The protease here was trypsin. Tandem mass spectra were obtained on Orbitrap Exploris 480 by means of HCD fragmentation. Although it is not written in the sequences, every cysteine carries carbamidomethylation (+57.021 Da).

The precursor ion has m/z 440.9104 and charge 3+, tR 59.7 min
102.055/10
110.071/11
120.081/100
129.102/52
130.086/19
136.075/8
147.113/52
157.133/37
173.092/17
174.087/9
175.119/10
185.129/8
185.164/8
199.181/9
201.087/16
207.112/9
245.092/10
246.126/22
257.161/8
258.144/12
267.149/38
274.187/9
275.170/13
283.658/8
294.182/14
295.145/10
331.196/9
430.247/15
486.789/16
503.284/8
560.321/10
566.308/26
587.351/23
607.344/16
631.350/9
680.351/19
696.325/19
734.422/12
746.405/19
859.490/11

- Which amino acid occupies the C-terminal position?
  Lysine [K].

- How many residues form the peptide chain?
  11 amino acid residues.

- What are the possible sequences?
  NSFLIDKLDQK
Probability: 99%

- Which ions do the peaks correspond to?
  immonium F 120.081; y1-H2O 129.102; y1-NH3 130.086; y1 147.113; a2 174.087; y2-H2O 257.161; y2-NH3 258.144; y2 275.170; y7++ 430.247; y8++ 486.789; y4 503.284; y9++ 560.321; y6 746.405; y7 859.490

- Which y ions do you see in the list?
  y1, y2, y4, y6, y7, y8 and y9.

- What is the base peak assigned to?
  m/z 120.081 = immonium F; the immonium ion of phenylalanine.